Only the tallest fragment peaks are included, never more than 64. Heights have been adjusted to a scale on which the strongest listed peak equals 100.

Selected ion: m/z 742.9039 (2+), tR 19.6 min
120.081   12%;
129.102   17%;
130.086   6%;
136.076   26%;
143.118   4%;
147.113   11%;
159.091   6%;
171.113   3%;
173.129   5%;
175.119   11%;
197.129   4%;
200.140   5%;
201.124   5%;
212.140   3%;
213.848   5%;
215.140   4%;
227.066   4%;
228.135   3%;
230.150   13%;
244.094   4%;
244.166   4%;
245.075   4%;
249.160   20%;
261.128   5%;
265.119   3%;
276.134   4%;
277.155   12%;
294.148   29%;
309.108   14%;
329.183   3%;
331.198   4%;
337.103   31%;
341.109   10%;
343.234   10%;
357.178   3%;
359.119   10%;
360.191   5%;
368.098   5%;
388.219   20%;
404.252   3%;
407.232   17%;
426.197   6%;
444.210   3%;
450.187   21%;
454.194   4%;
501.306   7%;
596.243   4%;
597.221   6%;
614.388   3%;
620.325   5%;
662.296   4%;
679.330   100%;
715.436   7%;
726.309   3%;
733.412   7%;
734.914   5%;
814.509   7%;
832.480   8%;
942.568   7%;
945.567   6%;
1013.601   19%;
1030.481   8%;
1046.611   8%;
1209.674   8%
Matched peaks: y4 (388.219); y10 (1013.601); y1-H2O (129.102); y1 (147.113); b3 (359.119); b3-H2O (341.109); y9 (942.568); y5 (501.306); y7 (715.436); y8 (814.509); y1-NH3 (130.086); y3 (331.198); b2-H2O (227.066); b2 (245.075); b4-H2O (454.194); y6 (614.388)
Shortlist:
1. EDNIAQVTLIGPSK - very strong, 99%
Mods: none
Calculated monoisotopic mass: 1483.7882 Da
Explained intensity: 22%
Order taken from the database: E1-D2, P12-S13

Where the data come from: The sample was digested using trypsin. The peptide ions were fragmented by HCD; the mass spectrometer was Q Exactive HF.